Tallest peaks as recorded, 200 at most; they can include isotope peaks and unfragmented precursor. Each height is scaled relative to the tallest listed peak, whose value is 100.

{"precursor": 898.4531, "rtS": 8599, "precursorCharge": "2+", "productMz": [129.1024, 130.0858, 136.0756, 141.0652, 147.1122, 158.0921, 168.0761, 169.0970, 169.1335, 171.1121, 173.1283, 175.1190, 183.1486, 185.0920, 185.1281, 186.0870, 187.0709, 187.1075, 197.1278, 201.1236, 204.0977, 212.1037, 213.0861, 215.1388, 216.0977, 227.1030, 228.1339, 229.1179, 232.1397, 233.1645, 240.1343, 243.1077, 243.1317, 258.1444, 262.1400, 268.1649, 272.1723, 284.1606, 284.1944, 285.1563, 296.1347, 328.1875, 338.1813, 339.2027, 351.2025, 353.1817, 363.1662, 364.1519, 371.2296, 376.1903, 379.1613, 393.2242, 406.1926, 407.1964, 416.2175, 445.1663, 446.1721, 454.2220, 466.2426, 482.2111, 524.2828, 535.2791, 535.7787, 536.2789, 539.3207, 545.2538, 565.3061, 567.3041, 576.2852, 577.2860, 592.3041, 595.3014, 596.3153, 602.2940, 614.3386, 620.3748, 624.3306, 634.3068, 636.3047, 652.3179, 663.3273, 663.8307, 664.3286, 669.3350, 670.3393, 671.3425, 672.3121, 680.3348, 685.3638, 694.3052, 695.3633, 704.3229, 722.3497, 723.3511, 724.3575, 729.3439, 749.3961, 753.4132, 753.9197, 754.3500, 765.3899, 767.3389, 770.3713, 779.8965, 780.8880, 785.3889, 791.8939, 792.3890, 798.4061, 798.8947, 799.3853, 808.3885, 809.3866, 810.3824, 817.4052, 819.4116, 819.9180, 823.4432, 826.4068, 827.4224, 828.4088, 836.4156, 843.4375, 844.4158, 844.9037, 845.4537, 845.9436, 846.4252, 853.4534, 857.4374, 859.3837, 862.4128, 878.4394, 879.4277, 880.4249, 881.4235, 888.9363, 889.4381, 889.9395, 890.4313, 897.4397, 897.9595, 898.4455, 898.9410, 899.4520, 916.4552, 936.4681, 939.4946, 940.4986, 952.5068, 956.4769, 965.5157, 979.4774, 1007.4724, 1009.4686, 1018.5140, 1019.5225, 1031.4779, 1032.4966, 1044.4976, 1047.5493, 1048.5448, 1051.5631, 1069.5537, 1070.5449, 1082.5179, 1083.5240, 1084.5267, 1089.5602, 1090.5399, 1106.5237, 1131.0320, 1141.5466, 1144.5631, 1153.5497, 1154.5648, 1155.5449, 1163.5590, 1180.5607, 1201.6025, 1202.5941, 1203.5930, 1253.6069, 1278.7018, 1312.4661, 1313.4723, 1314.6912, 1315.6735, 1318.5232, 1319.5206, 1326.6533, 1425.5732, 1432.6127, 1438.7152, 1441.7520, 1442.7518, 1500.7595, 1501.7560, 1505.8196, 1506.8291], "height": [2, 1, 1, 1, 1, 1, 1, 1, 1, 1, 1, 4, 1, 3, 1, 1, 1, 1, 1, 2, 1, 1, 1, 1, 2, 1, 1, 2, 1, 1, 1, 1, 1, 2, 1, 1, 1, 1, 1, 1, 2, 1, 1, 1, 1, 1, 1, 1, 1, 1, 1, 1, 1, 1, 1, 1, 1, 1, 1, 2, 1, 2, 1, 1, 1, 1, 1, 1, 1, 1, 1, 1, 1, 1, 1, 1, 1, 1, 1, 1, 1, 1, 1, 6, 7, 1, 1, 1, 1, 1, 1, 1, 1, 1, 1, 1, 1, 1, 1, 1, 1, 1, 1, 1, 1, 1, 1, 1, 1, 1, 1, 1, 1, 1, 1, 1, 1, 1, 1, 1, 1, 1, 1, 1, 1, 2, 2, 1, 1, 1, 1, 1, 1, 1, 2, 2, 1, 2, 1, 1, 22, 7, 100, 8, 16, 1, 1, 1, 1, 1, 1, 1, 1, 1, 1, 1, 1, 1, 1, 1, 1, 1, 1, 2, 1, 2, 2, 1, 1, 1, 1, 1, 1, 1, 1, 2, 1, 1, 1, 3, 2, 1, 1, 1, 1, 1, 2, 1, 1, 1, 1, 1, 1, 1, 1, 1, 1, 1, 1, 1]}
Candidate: TGHWLGLDVHDVGAYR
P(correct): 0.90
Also possible: none
Mods: none
Monoisotopic mass: 1794.8802 Da
Bond coverage: 13 of 15
Order not fixed by the main ion series: T1-G2, G13-A14
Fragment matches:
898.4455  parent++
899.4520  parent++ M+2
898.9410  parent++ M+1
175.1190  y1
1201.6025  y11
880.4249  b8
296.1347  b3
482.2111  b4
889.4381  parent-H2O++
1314.6912  y12
1202.5941  y11 M+1
881.4235  b8 M+1
136.0756  Imm-Y
889.9395  parent-H2O++ M+1
595.3014  b5
819.4116  y14++
1500.7595  y13
819.9180  y14++ M+1
228.1339  internal-VGA
916.4552  y8
765.3899  b7
338.1813  y2
1031.4779  y9
454.2220  a4
979.4774  b9
565.3061  y5
1315.6735  y12 M+1
890.4313  parent-H2O++ M+2
567.3041  a5
680.3348  y6
624.3306  a6
652.3179  b6
862.4128  b8-H2O
799.3853  y7-H2O
158.0921  y1-NH3
328.1875  internal-LDV
1144.5631  y10
592.3041  y11-H2O++
141.0652  b2-H2O
577.2860  b5-H2O
1501.7560  y13 M+1
1032.4966  y9 M+1
1203.5930  y11 M+2
466.2426  y4
817.4052  y7
284.1944  internal-LGL
634.3068  b6-H2O

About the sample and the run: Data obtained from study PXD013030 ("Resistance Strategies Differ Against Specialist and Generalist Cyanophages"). Experimental condition: organism: Synechococcus; treatment: cyanophage infection. The proteins underwent trypsin digestion. Spectra from Q Exactive, fragmentation method HCD.